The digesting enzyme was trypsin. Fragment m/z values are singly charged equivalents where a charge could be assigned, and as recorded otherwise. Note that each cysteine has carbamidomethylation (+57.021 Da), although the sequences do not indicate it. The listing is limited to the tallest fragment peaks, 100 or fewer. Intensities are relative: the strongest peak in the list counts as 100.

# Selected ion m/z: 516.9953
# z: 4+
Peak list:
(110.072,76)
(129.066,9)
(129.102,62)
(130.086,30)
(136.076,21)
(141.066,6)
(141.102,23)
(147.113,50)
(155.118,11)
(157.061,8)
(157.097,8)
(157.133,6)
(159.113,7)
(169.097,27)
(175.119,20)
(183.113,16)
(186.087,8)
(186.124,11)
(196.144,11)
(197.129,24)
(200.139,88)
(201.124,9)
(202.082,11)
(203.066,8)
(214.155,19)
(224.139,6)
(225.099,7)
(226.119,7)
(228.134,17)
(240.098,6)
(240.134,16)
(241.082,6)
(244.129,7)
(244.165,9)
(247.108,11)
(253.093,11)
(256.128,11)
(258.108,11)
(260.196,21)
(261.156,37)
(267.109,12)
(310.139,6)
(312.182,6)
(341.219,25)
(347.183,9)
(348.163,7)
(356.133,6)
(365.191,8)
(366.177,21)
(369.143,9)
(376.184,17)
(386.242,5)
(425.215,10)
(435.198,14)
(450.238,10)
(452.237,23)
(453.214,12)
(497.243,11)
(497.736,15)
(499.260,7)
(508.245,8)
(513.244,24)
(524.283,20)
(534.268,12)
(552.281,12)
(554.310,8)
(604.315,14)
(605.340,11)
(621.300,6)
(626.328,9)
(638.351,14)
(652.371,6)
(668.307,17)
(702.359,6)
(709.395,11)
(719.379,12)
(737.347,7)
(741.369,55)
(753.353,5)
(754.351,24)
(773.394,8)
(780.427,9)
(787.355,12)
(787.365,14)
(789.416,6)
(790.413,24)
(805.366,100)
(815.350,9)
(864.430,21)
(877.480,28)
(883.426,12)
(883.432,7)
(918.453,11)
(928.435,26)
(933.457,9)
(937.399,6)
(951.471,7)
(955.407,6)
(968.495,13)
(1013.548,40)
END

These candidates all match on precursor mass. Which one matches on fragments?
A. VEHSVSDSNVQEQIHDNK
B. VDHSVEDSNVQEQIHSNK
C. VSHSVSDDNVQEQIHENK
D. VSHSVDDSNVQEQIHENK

A, namely VEHSVSDSNVQEQIHDNK. Totals of matched b and y ions: 11 for A, 2 for B, 2 for C and 2 for D.

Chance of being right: 0.99
Ions assigned:
110.072 imm(H)
129.102 y1-H2O
130.086 y1-NH3
147.113 y1
201.124 a2
244.129 y2-NH3
261.156 y2
348.163 b3-H2O
366.177 b3
376.184 y3
425.215 a4
435.198 b4-H2O
453.214 b4
497.243 y8-H2O²⁺
497.736 y8-NH3²⁺
513.244 y4
524.283 a5
534.268 b5-H2O
552.281 b5
621.300 b6-H2O
626.328 y5
737.347 y6-NH3
754.351 b7
883.426 y7
937.399 b9-H2O
955.407 b9